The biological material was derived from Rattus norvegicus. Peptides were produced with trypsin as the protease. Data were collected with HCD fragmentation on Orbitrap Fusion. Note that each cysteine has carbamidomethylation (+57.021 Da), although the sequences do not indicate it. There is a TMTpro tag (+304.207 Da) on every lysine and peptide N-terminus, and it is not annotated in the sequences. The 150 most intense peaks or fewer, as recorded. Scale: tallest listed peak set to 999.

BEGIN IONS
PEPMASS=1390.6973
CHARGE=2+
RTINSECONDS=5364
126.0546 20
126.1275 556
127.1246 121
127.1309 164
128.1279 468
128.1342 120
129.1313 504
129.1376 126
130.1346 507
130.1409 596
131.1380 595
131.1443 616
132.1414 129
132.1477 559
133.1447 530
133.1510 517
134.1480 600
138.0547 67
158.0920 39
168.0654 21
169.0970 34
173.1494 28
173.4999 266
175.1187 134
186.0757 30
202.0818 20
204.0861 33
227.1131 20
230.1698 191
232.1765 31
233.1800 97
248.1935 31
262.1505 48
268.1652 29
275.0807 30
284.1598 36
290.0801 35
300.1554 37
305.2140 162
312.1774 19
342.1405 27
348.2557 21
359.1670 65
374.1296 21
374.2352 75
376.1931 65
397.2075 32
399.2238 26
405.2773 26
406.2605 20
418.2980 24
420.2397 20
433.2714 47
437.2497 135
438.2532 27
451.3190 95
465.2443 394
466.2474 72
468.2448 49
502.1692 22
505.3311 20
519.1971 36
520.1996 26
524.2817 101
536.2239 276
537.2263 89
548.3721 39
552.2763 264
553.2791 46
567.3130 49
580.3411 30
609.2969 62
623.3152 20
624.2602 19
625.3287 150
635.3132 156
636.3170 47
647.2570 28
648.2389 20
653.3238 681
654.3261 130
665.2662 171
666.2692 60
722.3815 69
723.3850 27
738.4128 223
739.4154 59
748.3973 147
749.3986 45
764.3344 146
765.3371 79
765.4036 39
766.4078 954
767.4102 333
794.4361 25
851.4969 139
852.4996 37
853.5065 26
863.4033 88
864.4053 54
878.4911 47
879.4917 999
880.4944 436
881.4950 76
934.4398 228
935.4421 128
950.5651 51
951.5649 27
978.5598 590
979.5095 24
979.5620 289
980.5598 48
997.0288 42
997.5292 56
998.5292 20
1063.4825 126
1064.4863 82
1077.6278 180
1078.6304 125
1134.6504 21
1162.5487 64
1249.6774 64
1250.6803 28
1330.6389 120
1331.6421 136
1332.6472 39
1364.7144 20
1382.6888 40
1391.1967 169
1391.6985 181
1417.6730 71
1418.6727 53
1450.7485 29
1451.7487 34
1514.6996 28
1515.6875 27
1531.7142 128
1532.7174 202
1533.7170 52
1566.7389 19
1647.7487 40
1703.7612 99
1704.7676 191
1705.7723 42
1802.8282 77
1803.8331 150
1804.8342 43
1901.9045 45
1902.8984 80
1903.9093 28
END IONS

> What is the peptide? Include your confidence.
CSTLLVVGDNSPAVEAVVECNSR
Confidence: firm, 99%
Alternatives: none

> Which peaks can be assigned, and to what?
879.4917 (b5+), 766.4078 (b4+), 653.3238 (b3+), 131.1443 (reporter ion), 134.1480 (reporter ion), 130.1409 (reporter ion), 131.1380 (reporter ion), 978.5598 (b6+), 132.1477 (reporter ion), 126.1275 (reporter ion), 133.1447 (reporter ion), 133.1510 (reporter ion), 130.1346 (reporter ion), 129.1313 (reporter ion), 128.1279 (reporter ion), 880.4944 (b5+ iso1), 465.2443 (b1+), 767.4102 (b4+ iso1), 979.5620 (b6+ iso1), 536.2239 (y4+), 552.2763 (b2+), 934.4398 (y8+), 738.4128 (a4+), 1532.7174 (y14+ iso1), 1704.7676 (y16+ iso1), 1077.6278 (b7+), 665.2662 (y5+), 127.1309 (reporter ion), 305.2140 (tag ion), 635.3132 (b3-H2O+), 1803.8331 (y17+ iso1), 625.3287 (a3+), 748.3973 (b4-H2O+), 764.3344 (y6+), 851.4969 (a5+), 1331.6421 (y12+ iso1), 437.2497 (a1+), 175.1187 (y1+), 654.3261 (b3+ iso1), 132.1414 (reporter ion), 1531.7142 (y14+), 935.4421 (y8+ iso1), 1063.4825 (y9+), 129.1376 (reporter ion), 1078.6304 (b7+ iso1), 127.1246 (reporter ion), 128.1342 (reporter ion), 1330.6389 (y12+), 524.2817 (a2+), 1703.7612 (y16+), 537.2263 (y4+ iso1), 863.4033 (y7+), 1064.4863 (y9+ iso1), 1902.8984 (y18+ iso1), 765.3371 (y6+ iso1), 1802.8282 (y17+), 881.4950 (b5+ iso2), 466.2474 (b1+ iso1), 1417.6730 (y13+), 359.1670 (y3-NH3+), 376.1931 (y3+), 1249.6774 (b9+), 1162.5487 (y10+), 666.2692 (y5+ iso1), 739.4154 (a4+ iso1), 864.4053 (y7+ iso1), 1418.6727 (y13+ iso1), 1533.7170 (y14+ iso2), 950.5651 (a6+), 468.2448 (int(PAVEA)), 567.3130 (int(PAVEAV)), 980.5598 (b6+ iso2), 262.1505 (y2+), 636.3170 (b3-H2O+ iso1), 553.2791 (b2+ iso1), 749.3986 (b4-H2O+ iso1), 1901.9045 (y18+), 1804.8342 (y17+ iso2), 1705.7723 (y16+ iso2), 1332.6472 (y12+ iso2), 158.0920 (y1-NH3+), 300.1554 (int(AVE)), 852.4996 (a5+ iso1), 519.1971 (y4-NH3+), 290.0801 (int(EC)), 1451.7487 (b11+ iso1), 169.0970 (int(PA)), 397.2075 (int(PAVE)), 275.0807 (int(CN)), 1450.7485 (b11+), 268.1652 (int(PAV)), 647.2570 (y5-H2O+), 1514.6996 (y14-NH3+), 1250.6803 (b9+ iso1), 1903.9093 (y18+ iso2), 951.5649 (a6+ iso1), 438.2532 (a1+ iso1), 399.2238 (int(VEAV)), 853.5065 (a5+ iso2), 520.1996 (y4-NH3+ iso1), 374.1296 (int(GDNS)), 1134.6504 (b8+), 648.2389 (y5-NH3+), 202.0818 (int(NS))